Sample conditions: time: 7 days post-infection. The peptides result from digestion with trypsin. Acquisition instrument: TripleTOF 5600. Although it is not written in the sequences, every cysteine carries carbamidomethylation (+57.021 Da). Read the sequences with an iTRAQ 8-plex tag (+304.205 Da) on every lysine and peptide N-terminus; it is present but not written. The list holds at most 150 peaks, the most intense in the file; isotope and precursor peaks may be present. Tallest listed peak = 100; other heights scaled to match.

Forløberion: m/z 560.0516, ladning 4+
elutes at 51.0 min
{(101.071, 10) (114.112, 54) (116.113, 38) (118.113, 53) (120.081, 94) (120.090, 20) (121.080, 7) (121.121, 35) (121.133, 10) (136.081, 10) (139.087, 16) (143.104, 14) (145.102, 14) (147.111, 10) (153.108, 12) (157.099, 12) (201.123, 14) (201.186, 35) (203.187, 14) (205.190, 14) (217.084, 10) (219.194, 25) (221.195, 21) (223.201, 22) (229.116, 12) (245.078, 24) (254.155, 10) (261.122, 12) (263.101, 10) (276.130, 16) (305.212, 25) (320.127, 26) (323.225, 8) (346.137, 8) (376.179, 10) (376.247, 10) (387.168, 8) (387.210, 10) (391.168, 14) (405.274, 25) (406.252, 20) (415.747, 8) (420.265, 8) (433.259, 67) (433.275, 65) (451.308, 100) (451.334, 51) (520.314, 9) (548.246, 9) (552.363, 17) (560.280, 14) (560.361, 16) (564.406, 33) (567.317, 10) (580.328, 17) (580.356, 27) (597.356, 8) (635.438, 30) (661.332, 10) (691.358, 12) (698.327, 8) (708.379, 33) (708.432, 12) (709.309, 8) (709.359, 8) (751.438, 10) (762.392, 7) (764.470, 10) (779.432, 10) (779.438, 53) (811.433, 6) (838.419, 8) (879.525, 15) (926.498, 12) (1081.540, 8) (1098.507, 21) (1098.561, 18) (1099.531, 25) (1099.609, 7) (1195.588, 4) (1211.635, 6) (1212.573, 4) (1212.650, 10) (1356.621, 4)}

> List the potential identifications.
QFQAFGDLFDEAIK [almost certain, 99%]

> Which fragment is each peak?
ion	m/z
y2	564.406
y3	635.438
y4	764.470
y5	879.525
b1	433.275
b4	779.438
b5	926.498
b7	1098.561
b8	1211.635
b3-NH3	691.358
b7-NH3	1081.540
a1	405.274
a4	751.438
int FGD	320.127
Q immonium	101.071
tag ion	305.212
reporter	114.112
reporter	116.113
reporter	118.113
reporter	121.121